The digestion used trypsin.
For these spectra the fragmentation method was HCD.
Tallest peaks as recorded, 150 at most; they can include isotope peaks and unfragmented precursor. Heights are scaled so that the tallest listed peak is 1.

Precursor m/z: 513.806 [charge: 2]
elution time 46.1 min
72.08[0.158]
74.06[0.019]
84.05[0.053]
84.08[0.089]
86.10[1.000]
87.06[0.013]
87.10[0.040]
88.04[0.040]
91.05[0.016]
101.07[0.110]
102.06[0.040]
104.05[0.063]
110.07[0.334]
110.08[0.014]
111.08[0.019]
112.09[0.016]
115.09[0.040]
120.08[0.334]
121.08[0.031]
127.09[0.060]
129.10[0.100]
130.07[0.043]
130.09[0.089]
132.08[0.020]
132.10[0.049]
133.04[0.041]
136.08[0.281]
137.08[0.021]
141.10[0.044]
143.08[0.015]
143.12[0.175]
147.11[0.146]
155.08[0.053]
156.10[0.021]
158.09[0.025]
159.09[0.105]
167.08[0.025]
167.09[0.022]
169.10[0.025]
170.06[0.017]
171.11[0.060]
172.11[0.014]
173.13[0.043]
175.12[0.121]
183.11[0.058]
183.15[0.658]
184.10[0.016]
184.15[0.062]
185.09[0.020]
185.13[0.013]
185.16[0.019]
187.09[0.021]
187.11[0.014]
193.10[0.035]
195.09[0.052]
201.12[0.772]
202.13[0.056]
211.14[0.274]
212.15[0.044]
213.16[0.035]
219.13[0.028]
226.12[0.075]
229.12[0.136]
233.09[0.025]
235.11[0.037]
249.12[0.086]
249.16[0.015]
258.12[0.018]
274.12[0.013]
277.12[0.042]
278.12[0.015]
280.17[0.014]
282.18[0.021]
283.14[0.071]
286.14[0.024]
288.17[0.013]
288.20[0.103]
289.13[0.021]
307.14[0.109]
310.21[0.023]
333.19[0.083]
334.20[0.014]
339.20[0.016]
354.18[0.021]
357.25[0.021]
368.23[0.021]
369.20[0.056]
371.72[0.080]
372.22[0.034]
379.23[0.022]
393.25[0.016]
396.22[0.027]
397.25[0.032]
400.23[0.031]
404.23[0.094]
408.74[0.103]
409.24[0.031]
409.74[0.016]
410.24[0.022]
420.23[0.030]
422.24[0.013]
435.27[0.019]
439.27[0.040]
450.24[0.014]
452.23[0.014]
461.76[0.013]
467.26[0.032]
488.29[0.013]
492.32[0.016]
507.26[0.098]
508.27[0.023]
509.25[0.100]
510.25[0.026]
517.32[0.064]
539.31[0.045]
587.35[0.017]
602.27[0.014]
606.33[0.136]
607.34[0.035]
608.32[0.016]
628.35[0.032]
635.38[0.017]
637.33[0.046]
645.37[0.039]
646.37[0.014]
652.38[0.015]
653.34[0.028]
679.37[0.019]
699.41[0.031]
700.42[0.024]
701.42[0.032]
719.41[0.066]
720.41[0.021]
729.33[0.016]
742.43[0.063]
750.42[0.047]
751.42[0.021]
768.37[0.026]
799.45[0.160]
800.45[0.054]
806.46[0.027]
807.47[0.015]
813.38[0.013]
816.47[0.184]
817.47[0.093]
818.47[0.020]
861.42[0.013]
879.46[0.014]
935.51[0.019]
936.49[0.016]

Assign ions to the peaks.
72.08 imm. V | 84.08 imm. K-17 | 86.10 imm. L/I | 87.10 imm. L/I M+1 | 129.10 y1-18 | 130.09 y1-17 | 133.04 imm. C(cam) | 147.11 y1 | 183.15 a2 | 184.15 a2 M+1 | 211.14 b2 | 212.15 b2 M+1 | 289.13 y2-18 | 307.14 y2 | 310.21 int. PLV | 397.25 int. PLVS | 400.23 y7-17^2+ | 408.74 y7^2+ | 409.24 y7^2+ M+1 | 409.74 y7^2+ M+2 | 420.23 y3 | 507.26 y4 | 508.27 y4 M+1 | 606.33 y5 | 607.34 y5 M+1 | 719.41 y6 | 720.41 y6 M+1 | 816.47 y7 | 817.47 y7 M+1 | 818.47 y7 M+2

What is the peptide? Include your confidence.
{"PLPLVSLC(cam)K": "confident"}

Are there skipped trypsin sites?
No missed sites.

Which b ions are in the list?
b2.